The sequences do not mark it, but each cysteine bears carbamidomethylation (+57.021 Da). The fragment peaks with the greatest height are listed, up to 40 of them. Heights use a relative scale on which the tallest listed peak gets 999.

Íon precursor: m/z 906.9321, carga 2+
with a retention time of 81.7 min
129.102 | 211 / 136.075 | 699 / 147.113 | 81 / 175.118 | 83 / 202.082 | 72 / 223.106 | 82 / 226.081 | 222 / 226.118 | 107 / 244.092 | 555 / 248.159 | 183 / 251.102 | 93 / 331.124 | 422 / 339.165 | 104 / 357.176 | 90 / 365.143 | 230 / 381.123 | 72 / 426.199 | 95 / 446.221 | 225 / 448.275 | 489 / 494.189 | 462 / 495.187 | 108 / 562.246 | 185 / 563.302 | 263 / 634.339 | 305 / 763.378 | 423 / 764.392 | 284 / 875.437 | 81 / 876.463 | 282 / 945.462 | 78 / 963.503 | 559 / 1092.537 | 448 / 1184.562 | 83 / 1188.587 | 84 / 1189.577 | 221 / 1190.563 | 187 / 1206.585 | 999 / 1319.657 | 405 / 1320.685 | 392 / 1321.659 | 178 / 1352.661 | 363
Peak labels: 147.113 y1 | 248.159 y2 | 448.275 y4 | 563.302 y5 | 634.339 y6 | 763.378 y7 | 876.463 y8 | 963.503 y9 | 1092.537 y10 | 1206.585 y11 | 1319.657 y12 | 251.102 b2 | 365.143 b3 | 494.189 b4 | 129.102 y1-H2O | 223.106 a2 | 202.082 internal SN | 226.081 internal NE-H2O | 244.092 internal NE | 331.124 internal SNE | 339.165 internal NEI-H2O | 357.176 internal NEI | 136.075 immonium Y
ID: YSNEINESLEADSLTK (very high, 99%)
Modified residues: none
Chemical formula: C76H121N19O32
Theoretical neutral mass: 1811.8425 Da
Share of listed intensity explained: 73%
Bonds covered: 13 of 15
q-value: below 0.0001
Protein match: PLXNA (MEDL_5038, A0A8S3Q238)
Position in protein: 471-486
Species: Mytilus edulis

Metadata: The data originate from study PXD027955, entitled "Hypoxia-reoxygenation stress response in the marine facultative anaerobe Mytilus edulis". The sample comes from Mytilus edulis. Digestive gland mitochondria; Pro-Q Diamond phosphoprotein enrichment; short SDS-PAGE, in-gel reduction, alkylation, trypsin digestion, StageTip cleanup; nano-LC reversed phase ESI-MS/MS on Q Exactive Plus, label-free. Sample details: material: digestive gland mitochondria; extract: phosphoprotein enrichment; treatment: hypoxia-reoxygenation (10 min anoxia, 15 min reoxygenation). Proteolysis: trypsin.